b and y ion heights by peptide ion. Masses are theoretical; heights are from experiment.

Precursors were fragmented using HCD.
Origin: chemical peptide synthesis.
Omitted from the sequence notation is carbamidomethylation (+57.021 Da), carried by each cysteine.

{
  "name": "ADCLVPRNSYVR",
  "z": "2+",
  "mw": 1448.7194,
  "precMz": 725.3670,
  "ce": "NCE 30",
  "mzs": [175.119,347.102,446.243,460.186,632.335,891.480,1176.547,1275.615],
  "intensities": [20,12,4,8,100,4,2,6],
  "annotation": ["y1","b3","y7++","b4","y10++","y7","b10","b11"]
}

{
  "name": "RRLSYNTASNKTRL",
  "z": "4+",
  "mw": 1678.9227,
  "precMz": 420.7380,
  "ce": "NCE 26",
  "mzs": [259.176,316.198,338.698,359.714,389.251,395.233,395.720,445.756,446.243,481.762,517.346,525.278,582.299,631.389,718.421],
  "intensities": [13,13,13,13,73,7,60,7,100,60,33,47,33,27,33],
  "annotation": ["y4++","y5++","b5++","y6++","y3","y7++","b6++","y8++","b7++","b8++","y4","b9++","b10++","y5","y6"]
}

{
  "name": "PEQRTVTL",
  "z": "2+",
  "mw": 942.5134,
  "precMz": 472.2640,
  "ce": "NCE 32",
  "mzs": [132.102,227.103,233.150,256.135,306.659,332.218,355.161,356.193,406.717,511.262,589.367,612.310,711.378,717.425,812.426,846.468],
  "intensities": [33,24,40,4,26,3,2,24,21,7,12,25,47,77,16,100],
  "annotation": ["y1","b2","y2","b4++","b5++","y3","b3","b6++","b7++","b4","y5","b5","b6","y6","b7","y7"]
}

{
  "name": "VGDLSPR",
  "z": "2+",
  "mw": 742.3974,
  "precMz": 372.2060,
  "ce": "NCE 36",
  "mzs": [157.097,175.119,272.124,272.172,359.204,472.288,587.315,644.336],
  "intensities": [18,23,10,24,22,100,22,69],
  "annotation": ["b2","y1","b3","y2","y3","y4","y5","y6"]
}

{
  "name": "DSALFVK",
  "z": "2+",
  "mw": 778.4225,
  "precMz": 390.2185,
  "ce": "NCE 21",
  "mzs": [147.113,203.066,246.181,253.670,274.103,289.189,332.705,387.187,393.250,506.334,534.256,577.371,633.324,664.403],
  "intensities": [21,26,15,2,14,2,13,5,37,100,4,83,2,12],
  "annotation": ["y1","b2","y2","y4++","b3","y5++","y6++","b4","y3","y4","b5","y5","b6","y6"]
}

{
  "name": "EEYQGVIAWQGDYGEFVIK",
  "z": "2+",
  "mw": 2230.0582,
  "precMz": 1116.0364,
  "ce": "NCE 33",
  "mzs": [147.113,259.092,260.197,359.265,422.156,506.334,550.214,607.236,635.376,692.398,706.304,819.388,855.461,890.425,970.488,1027.510,1076.505,1155.568,1204.563,1341.647,1412.684,1525.769,1624.837,1681.858],
  "intensities": [23,76,35,17,28,53,10,36,11,41,49,13,78,14,16,100,3,50,3,80,93,58,4,11],
  "annotation": ["y1","b2","y2","y3","b3","y4","b4","b5","y5","y6","b6","b7","y7","b8","y8","y9","b9","y10","b10","y11","y12","y13","y14","y15"]
}

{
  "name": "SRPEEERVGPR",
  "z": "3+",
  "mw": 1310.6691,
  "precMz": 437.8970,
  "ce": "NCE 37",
  "mzs": [175.119,214.634,244.140,272.172,292.685,329.193,341.193,357.206,421.728,428.262,442.715,470.236,486.249,492.249,520.760,534.775,569.286,599.278,728.321],
  "intensities": [18,1,21,7,18,35,2,58,19,31,17,21,16,2,21,100,3,26,7],
  "annotation": ["y1","y4++","b2","y2","y5++","y3","b3","y6++","y7++","y4","b7++","b4","y8++","b8++","b9++","y9++","b10++","b5","b6"]
}

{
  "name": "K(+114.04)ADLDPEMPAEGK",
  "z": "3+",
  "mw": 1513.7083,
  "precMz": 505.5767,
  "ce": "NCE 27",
  "mzs": [147.113,204.134,251.137,314.182,316.657,329.164,333.177,377.690,404.214,429.209,429.705,442.211,501.267,542.293,632.307,657.320,754.373,761.350,858.403,883.416,1014.456],
  "intensities": [2,7,21,5,3,3,6,8,7,8,35,3,100,13,40,67,6,12,12,52,6],
  "annotation": ["y1","y2","y5++","b2","y6++","b5++","y3","b6++","y4","b3","y8++","b7++","y5","b4","y6","b5","b6","y7","y8","b7","b8"]
}

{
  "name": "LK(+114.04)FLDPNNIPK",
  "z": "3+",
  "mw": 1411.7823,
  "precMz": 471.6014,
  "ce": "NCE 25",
  "mzs": [147.113,244.166,308.694,341.698,356.229,357.250,366.208,399.211,414.734,471.293,503.298,528.777,529.287,585.336,616.382,650.356,682.388,731.409,797.415,828.461,910.499,942.504,1056.547],
  "intensities": [8,39,2,100,15,5,17,5,2,19,18,7,2,20,21,4,69,46,13,3,2,4,5],
  "annotation": ["y1","y2","b4++","y6++","b2","y3","b5++","y7++","b6++","y4","b3","b8++","y9++","y5","b4","y10++","y6","b5","y7","b6","y8","b7","b8"]
}

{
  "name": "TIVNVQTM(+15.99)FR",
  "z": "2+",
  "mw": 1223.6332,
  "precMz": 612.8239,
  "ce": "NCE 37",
  "mzs": [175.119,215.139,314.207,322.187,399.202,428.250,469.223,527.319,570.270,698.329,797.397,911.440,1010.509],
  "intensities": [13,100,9,10,1,5,5,2,26,39,19,32,26],
  "annotation": ["y1","b2","b3","y2","y6++","b4","y3","b5","y4","y5","y6","y7","y8"]
}

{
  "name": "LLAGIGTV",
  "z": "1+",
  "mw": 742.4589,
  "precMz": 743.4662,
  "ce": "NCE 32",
  "mzs": [118.086,219.134,227.175,276.155,298.213,355.234,389.239,446.261,468.318,517.298,525.340,626.387,630.382],
  "intensities": [2,11,38,14,11,100,4,8,10,13,4,3,2],
  "annotation": ["y1","y2","b2","y3","b3","b4","y4","y5","b5","y6","b6","b7","y7"]
}

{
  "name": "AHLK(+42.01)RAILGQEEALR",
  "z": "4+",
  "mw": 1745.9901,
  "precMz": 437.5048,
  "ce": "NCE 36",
  "mzs": [175.119,209.103,288.203,322.187,324.701,359.240,360.219,416.761,473.303,488.283,501.814,565.843,617.325,630.365,648.394,719.431,832.515,945.599,1002.621],
  "intensities": [77,77,50,14,31,100,95,59,29,63,28,7,33,2,6,20,21,2,9],
  "annotation": ["y1","b2","y2","b3","b5++","y3","b6++","b7++","b8++","y4","b9++","b10++","y5","b11++","b5","b6","b7","b8","b9"]
}